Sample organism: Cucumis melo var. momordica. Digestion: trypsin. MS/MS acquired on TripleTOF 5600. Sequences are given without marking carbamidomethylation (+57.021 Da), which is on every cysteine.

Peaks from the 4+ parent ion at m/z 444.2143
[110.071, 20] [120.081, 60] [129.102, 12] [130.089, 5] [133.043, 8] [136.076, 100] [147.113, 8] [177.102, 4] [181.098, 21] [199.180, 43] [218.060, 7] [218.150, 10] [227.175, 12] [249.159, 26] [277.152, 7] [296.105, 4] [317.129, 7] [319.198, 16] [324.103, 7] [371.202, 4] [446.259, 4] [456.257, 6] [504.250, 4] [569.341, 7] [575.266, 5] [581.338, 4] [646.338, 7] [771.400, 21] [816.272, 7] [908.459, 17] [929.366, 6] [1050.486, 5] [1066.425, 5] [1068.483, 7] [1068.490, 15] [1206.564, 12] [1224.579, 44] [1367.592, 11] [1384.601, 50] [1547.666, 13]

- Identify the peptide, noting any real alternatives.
  ILYCGVCHSDLHTAK
How sure: confident

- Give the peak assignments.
  y1 147.11; y2 218.15; y3 319.20; y4 456.26; y5 569.34; y7 771.40; y8 908.46; y9 1068.49; y11 1224.58; y12 1384.60; y13 1547.67; b2 227.18; y1-H2O 129.10; y9-H2O 1050.49; y11-H2O 1206.56; y12-NH3 1367.59; a2 199.18; CG internal 218.06; LY-CO internal 249.16; LY internal 277.15; YC-CO internal 296.11; CGV internal 317.13; YC internal 324.10; imm H 110.07; imm C(cam) 133.04; imm Y 136.08